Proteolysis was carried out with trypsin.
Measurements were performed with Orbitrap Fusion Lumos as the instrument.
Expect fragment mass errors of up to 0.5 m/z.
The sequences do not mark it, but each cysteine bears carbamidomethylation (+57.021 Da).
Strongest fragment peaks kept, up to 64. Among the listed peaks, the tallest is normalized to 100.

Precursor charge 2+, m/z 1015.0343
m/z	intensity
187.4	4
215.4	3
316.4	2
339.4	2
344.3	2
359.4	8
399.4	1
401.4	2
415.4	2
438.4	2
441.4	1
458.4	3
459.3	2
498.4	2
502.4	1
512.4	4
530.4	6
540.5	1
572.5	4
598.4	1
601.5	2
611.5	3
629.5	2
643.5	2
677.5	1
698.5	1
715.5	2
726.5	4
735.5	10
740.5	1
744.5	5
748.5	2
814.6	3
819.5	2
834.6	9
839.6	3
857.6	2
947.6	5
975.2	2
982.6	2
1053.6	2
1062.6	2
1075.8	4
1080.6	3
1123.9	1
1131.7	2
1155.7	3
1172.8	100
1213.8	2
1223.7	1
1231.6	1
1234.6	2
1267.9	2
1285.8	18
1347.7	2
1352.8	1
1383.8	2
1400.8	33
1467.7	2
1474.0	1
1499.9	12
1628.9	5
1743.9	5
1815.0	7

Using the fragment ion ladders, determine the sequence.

For precursor m/z 1015.0343 and charge 2+: neutral mass 2028.054 Da.

Stepping through the y ions from the C-terminus, beginning from water plus a proton (19.018):
y? 359.4: +340.4 = a gap (residues unknown)
y? 458.4: +99.0 = V
y? 572.5: +114.1 = N
y? 735.5: +163.0 = Y
y? 834.6: +99.1 = V
y? 947.6: +113.0 = L/I
y? 1075.8: +128.2 = K/Q
y? 1172.8: +97.0 = P
y? 1285.8: +113.0 = L/I
y? 1400.8: +115.0 = D
y? 1499.9: +99.1 = V
y? 1628.9: +129.0 = E
y? 1743.9: +115.0 = D
y? 1815.0: +71.1 = A
The gap from the last y ion to the whole peptide (MH+) is 214.1, which corresponds to possibly D + V, or L/I + T (order not shown)

b fragments, read from the N-terminus, starting with one proton (1.007):
b2 215.4: +214.4 = possibly D + V, or L/I + T (order not shown)
b? 401.4: +186.0 = possibly W, or A + D, or E + G, or S + V (order not shown)
b? 530.4: +129.0 = E
b? 744.5: +214.1 = possibly D + V, or L/I + T (order not shown)
b? 857.6: +113.1 = L/I

Putting the steps together: [gap 214.4]ADEVDLP(K/Q)LVYNV[gap 340.4]. This is not a full sequence. L = Leu or Ile.

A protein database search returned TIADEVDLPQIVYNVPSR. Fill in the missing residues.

Gap 214.4 -> TI (214.132)
Gap 340.4 -> PSR (340.186)
Whole peptide: calculated 2028.053 Da, measured 2028.054.

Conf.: 0.99
Peaks accounted for:
y10: 1172.8
y12: 1400.8
y11: 1285.8
y13: 1499.9
y6: 735.5
y7: 834.6
y3: 359.4
y16: 1815.0
b5: 530.4
y14: 1628.9
y8: 947.6
y15: 1743.9
b7: 744.5
a2: 187.4
y5: 572.5
y9: 1075.8
b5-H2O: 512.4
b7-H2O: 726.5
y10-NH3: 1155.7
y4: 458.4
b8-H2O: 839.6
b2: 215.4
b6-H2O: 611.5
y11^2: 643.5
b4: 401.4
b8: 857.6